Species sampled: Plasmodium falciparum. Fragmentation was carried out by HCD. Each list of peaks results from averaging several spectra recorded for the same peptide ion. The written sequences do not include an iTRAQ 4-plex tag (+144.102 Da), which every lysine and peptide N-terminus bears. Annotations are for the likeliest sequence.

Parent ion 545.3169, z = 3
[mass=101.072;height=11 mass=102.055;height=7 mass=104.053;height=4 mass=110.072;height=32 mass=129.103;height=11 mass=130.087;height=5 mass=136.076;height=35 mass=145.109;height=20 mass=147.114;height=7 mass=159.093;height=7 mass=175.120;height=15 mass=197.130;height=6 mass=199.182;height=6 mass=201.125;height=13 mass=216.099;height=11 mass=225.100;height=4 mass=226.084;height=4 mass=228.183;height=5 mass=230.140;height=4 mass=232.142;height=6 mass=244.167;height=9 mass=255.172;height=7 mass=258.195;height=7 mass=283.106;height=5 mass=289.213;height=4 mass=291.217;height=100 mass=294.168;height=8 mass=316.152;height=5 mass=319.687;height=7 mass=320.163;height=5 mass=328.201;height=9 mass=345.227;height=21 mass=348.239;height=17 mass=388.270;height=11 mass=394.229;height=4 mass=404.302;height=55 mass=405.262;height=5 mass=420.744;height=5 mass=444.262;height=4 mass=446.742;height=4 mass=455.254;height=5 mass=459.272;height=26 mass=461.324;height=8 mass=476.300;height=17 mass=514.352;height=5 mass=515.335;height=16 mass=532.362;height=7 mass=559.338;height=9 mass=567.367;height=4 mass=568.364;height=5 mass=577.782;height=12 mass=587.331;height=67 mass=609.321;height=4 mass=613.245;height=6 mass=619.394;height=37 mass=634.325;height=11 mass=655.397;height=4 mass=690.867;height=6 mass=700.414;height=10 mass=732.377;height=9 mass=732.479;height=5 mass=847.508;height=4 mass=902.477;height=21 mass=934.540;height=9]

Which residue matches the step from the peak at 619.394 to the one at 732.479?
Here the gap is 113.085, a match for leucine or isoleucine (L/I) with its residue mass of 113.084.

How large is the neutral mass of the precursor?
Using (m/z − 1.00728) × 3, the mass is 1632.929 Da.

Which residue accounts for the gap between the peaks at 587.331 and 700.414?
Observed difference: 113.083. Matching residue: leucine or isoleucine (L/I). Residue mass: 113.084.

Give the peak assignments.
291.22: y1 +K
404.30: y2 +L
532.36: y3 +Q
619.39: y4 +S
732.48: y5 +I
847.51: y6 +D
934.54: y7 +S
232.14: b1 +S
345.23: b2 +I
459.27: b3 +N
587.33: b4 +Q
700.41: b5 +I
902.48: b7 +SD
514.35: y3-H2O
515.34: y3-NH3
559.34: a4
201.13: int(IS)
216.10: int(SQ)
316.15: int(ISD)
101.07: immonium Q
145.11: tag ion

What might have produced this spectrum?
1. SINQISDISQLK, secure, 99%

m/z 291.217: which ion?
The signal at m/z 291.217 is annotated y1: the last residue (K), charge 1+.